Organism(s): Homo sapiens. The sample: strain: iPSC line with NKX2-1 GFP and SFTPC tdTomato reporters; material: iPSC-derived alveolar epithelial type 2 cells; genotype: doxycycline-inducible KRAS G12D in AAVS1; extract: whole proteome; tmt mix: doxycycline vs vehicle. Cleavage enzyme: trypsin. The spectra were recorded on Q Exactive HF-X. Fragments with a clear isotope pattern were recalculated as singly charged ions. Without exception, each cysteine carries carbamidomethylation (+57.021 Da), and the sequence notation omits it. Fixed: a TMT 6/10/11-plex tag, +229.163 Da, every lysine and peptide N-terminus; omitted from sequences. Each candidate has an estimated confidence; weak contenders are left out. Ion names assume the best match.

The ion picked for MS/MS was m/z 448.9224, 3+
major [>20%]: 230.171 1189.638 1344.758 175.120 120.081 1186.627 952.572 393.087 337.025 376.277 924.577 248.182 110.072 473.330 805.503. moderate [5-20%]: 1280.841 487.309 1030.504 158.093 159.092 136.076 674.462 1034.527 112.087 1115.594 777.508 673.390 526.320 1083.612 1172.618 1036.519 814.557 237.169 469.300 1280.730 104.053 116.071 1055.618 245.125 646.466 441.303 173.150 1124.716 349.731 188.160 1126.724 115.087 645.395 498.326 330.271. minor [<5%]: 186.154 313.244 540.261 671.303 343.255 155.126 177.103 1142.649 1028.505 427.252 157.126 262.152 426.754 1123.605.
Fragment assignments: y(1) +R (175.120), y(2) +S (262.152), y(4) +FM (540.261), y(5) +M (671.303), b(2) +SK (674.462), b(3) +M (805.503), b(4) +F (952.572), b(5) +M (1083.612), y(1)-NH3 (158.093), y(2)-NH3 (245.125), a(2) (646.466), a(3) (777.508), a(4) (924.577), a(5) (1055.618), precursor (1344.758), Imm-M (104.053), Imm-R-NH3 (112.087), Imm-F (120.081), whole tag (230.171)
Sequences that fit:
1. SKMFMSR: 98%
Elemental formula: C53[13C]8H103N13[15N]2O14S2 | Theoretical neutral mass: 1343.7459 Da | Error: -0.4 ppm | Share of listed intensity explained: 45% | Bonds covered: 5 of 6 | Protein: ATP-dependent DNA helicase Q1 (RECQL, P46063) | Protein's organism: Homo sapiens | Measured neutral mass: 1343.745 Da | Order taken from the database: S1-K2